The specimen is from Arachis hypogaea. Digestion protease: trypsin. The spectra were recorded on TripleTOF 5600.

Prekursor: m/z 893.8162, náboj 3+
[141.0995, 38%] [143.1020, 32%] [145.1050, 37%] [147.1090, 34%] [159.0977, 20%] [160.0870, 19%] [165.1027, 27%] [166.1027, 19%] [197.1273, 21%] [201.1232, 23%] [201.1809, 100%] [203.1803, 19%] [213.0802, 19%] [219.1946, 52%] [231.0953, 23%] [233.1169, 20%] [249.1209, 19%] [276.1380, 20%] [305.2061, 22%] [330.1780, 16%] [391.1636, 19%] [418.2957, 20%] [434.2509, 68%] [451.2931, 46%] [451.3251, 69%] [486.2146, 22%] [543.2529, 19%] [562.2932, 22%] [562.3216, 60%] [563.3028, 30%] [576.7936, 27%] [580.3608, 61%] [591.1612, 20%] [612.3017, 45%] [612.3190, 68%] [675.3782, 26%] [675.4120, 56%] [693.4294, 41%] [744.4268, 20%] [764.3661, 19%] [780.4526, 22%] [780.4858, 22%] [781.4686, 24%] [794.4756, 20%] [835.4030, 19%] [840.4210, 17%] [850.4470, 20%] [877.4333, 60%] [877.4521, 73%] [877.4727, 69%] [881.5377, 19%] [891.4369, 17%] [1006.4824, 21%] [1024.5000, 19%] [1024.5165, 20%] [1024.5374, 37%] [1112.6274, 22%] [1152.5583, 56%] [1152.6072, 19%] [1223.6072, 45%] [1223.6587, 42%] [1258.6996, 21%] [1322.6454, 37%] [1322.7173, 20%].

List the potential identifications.
(+304.21)-EQLSDFQAVVFTETSLEK(+304.21) (confidence 99%)

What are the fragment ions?
- b5, 877.4521
- y1, 451.3251
- b1, 434.2509
- y2, 580.3608
- b2, 562.3216
- b3, 675.4120
- b8, 1223.6072
- y4, 780.4858
- y8, 1258.6996
- b4-H2O, 744.4268
- b6, 1024.5165
- b9, 1322.7173
- y5, 881.5377
- int(DFQ), 391.1636
- b7, 1152.6072

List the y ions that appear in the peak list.
y1, y2, y4, y5 and y8.

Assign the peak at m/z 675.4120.
The m/z 675.4120 peak is b3, meaning the first 3 residues (EQL), charge 1+.